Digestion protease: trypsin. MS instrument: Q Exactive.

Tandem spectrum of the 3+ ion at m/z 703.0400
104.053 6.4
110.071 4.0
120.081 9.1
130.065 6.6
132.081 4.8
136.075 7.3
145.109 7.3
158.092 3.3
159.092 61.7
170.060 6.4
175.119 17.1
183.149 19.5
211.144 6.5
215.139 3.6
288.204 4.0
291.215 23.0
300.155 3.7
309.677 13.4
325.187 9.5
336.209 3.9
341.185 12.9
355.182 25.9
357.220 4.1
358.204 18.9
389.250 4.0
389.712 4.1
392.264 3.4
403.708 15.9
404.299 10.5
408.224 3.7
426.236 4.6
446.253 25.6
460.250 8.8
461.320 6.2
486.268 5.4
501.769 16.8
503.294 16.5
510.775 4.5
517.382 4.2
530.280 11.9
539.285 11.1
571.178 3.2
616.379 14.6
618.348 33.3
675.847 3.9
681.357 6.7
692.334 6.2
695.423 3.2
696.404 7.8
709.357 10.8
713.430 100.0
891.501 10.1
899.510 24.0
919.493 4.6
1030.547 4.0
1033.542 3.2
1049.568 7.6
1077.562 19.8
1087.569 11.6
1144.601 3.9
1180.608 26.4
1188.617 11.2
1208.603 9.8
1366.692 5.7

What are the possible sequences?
{"[iTRAQ4plex]-RFTC[Carbamidomethyl]PLTGMWPINTLR": "secure, 99%"}

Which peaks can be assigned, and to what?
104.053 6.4 Imm-M
110.071 4.0 none
120.081 9.1 Imm-F
130.065 6.6 none
132.081 4.8 none
136.075 7.3 none
145.109 7.3 tag ion
158.092 3.3 y1-NH3
159.092 61.7 Imm-W
170.060 6.4 none
175.119 17.1 y1
183.149 19.5 PL-CO internal
211.144 6.5 PL internal
215.139 3.6 LT internal
288.204 4.0 y2
291.215 23.0 none
300.155 3.7 none
309.677 13.4 none
325.187 9.5 PIN internal
336.209 3.9 none
341.185 12.9 none
355.182 25.9 b4^2
357.220 4.1 y6^2
358.204 18.9 none
389.250 4.0 y3
389.712 4.1 none
392.264 3.4 none
403.708 15.9 b5^2
404.299 10.5 none
408.224 3.7 none
426.236 4.6 PINT internal
446.253 25.6 none
460.250 8.8 b6^2
461.320 6.2 none
486.268 5.4 y4-NH3
501.769 16.8 b7-H2O^2
503.294 16.5 y4
510.775 4.5 b7^2
517.382 4.2 none
530.280 11.9 b8-H2O^2
539.285 11.1 b8^2
571.178 3.2 none
616.379 14.6 y5
618.348 33.3 none
675.847 3.9 none
681.357 6.7 a4
692.334 6.2 b4-NH3
695.423 3.2 y6-H2O
696.404 7.8 y6-NH3
709.357 10.8 b4
713.430 100.0 y6
891.501 10.1 a6
899.510 24.0 y7
919.493 4.6 b6
1030.547 4.0 y8
1033.542 3.2 none
1049.568 7.6 a8
1077.562 19.8 b8
1087.569 11.6 y9
1144.601 3.9 none
1180.608 26.4 a9
1188.617 11.2 y10
1208.603 9.8 b9
1366.692 5.7 none

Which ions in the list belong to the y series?
y1, y2, y3, y4, y5, y6, y7, y8, y9 and y10.

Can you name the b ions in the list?
b4, b5, b6, b7, b8 and b9.

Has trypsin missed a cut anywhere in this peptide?
The chain stayed uncut after R1, which makes 1.

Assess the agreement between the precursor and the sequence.
By calculation the m/z is 703.0402, which means an error of -0.3 ppm.